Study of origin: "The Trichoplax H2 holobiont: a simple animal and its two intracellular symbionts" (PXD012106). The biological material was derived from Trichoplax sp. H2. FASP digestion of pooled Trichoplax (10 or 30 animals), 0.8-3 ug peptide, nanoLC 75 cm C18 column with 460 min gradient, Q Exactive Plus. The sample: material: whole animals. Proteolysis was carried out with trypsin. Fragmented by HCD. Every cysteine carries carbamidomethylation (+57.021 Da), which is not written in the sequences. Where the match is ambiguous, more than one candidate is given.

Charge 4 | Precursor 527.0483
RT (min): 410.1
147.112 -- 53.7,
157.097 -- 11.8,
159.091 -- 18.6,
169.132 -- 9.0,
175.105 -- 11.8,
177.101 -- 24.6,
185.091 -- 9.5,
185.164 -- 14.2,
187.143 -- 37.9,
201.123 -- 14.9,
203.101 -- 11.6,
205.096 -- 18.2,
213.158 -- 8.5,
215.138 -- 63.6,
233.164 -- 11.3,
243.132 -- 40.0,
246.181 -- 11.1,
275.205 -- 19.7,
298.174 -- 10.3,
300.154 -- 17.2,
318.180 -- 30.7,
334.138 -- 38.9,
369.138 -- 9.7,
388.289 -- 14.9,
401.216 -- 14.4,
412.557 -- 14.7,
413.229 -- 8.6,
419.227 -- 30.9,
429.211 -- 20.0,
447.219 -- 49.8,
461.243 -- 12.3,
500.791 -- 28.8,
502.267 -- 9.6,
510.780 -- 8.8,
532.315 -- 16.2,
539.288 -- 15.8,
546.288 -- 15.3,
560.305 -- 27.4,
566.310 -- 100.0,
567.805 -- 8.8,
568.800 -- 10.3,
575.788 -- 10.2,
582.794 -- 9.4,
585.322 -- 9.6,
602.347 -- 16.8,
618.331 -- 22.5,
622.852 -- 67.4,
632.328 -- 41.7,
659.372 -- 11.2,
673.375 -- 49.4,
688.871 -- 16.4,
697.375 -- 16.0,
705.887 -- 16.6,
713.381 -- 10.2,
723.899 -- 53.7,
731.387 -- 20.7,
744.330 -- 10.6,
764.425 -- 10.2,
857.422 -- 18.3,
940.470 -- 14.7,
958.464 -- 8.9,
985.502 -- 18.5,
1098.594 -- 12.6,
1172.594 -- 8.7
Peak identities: 566.31 -> y9(2+), 622.85 -> y10(2+), 215.14 -> a2, 147.11 -> y1, 723.90 -> y12(2+), 447.22 -> b4, 673.38 -> y11(2+), 243.13 -> b2, 334.14 -> int(EGF), 419.23 -> a4, 318.18 -> int(GFL), 500.79 -> y8(2+), 560.31 -> b5, 177.10 -> int(GF-CO), 429.21 -> b4-H2O, 275.21 -> y2, 205.10 -> int(GF), 300.15 -> b3, 201.12 -> int(VT), 388.29 -> y3, 185.16 -> int(LV-CO), 175.11 -> int(TT-CO), 203.10 -> int(TT), 659.37 -> b6, 764.43 -> y13-H2O(2+), 185.09 -> int(TT-H2O), 213.16 -> int(LV)
Possible sequences:
* IEGFLVTTLMTRPEELKK (almost certain, 99%)
Modified residues: none; Formula: C95H161N23O28S; Monoisotopic mass: 2104.1602 Da; Precursor error: +1.8 ppm; Bond coverage: 12 of 17; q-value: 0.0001; Protein match: Prostaglandin reductase 1 (TRIADDRAFT_28673, B3S436); Position in protein: 267-284; Order taken from the database: I1-E2, T11-E15